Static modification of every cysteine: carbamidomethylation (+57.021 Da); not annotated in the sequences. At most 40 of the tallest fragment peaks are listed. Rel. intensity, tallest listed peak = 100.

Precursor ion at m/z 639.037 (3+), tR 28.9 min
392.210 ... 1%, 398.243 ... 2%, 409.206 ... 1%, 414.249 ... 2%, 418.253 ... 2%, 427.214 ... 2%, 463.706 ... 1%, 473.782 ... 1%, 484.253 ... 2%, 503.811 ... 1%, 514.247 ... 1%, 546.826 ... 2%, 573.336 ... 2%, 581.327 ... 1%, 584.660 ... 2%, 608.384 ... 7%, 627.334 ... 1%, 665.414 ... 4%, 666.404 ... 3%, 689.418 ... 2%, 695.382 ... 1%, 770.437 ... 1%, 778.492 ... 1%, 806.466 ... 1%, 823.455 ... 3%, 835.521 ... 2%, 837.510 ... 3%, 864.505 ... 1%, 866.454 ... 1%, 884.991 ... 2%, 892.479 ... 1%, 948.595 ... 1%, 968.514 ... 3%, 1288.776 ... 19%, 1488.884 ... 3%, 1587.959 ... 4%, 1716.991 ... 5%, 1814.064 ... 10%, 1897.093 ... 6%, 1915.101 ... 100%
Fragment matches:
m/z 1915.101: precursor
m/z 1288.776: y13
m/z 1814.064: y18
m/z 608.384: y5
m/z 1716.991: y17
m/z 1587.959: y16
m/z 665.414: y6
m/z 1488.884: y15
m/z 823.455: b8
m/z 427.214: b4
m/z 835.521: y8
m/z 418.253: y8++
m/z 884.991: b18++
m/z 546.826: y11++
m/z 778.492: y7
m/z 948.595: y9
m/z 514.247: b5
m/z 627.334: b6
m/z 892.479: b9-H2O
m/z 409.206: b4-H2O
Possible peptides:
* TPEVSIPVSGIGIGPVHKK: 0.99
Molecular formula: C87H147N23O25

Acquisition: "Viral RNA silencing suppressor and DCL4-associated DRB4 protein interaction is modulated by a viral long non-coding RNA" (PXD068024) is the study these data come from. The analysed material came from Nicotiana benthamiana. Agroinfiltrated leaves; biotin 200 µM for 6 h; RIPA lysis, desalting, streptavidin bead enrichment, on-bead trypsin digestion; nanoElute 2 with timsTOF Pro 2, DDA. Anti-Flag immunoprecipitation runs on Q Exactive Plus. Experimental condition: material: leaf; treatment: TurboID-EYFP-p14 (bait); extract: streptavidin enrichment of biotinylated proteins; dose: 200 µM biotin; time: 40 h post-infiltration plus 6 h biotin; method: timsTOF Pro 2, DDA. The protein sample was treated with trypsin for digestion.